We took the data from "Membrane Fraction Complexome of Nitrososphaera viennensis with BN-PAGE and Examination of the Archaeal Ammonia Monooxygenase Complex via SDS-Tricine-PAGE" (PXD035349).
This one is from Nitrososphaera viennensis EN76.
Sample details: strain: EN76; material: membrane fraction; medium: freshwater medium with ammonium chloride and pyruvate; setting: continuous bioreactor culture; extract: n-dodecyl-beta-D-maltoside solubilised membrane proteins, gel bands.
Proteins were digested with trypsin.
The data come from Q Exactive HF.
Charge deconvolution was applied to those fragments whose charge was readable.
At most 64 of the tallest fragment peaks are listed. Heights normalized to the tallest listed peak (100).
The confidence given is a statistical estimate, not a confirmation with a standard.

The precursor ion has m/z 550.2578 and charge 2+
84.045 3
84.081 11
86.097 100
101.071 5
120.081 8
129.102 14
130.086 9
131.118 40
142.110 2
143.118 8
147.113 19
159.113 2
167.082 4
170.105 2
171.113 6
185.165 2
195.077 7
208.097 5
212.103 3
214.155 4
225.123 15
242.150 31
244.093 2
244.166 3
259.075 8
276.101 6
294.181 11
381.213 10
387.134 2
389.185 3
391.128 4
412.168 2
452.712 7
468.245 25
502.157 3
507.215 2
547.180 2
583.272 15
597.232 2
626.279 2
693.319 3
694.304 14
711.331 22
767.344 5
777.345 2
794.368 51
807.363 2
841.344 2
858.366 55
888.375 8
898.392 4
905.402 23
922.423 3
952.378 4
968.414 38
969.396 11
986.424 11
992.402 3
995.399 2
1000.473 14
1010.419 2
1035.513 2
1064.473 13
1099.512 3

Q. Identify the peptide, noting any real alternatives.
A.
1. LQM(+15.99)QDSSFK [99%]

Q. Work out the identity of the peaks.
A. 86.097: immonium L/I | 858.366: y7 | 794.368: y7-CH4SO | 968.414: y8-H2O | 242.150: b2 | 468.245: y4 | 711.331: y6 | 147.113: y1 | 583.272: y5 | 225.123: b2-NH3 | 694.304: y6-NH3 | 129.102: y1-H2O | 969.396: y8-NH3 | 84.081: immonium K-NH3 | 294.181: y2 | 986.424: y8 | 381.213: y3 | 130.086: y1-NH3 | 120.081: immonium F | 276.101: int. QM(+15.99) | 101.071: immonium Q | 391.128: int. M(+15.99)QD | 214.155: a2 | 389.185: b3 | 84.045: immonium Q-NH3 | 693.319: y6-H2O | 922.423: y8-CH4SO | 1099.512: p | 244.093: int. QD | 841.344: y7-NH3

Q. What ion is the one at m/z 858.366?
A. The signal at m/z 858.366 corresponds to y7, namely the last 7 residues (MQDSSFK), charge 1+.

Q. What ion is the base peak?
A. The identity of the m/z 86.097 peak is immonium L/I: the immonium ion of leucine or isoleucine.

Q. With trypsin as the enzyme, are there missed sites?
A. None.

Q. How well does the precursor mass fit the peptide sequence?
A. Against the calculated m/z of 550.2581, the error is -0.5 ppm.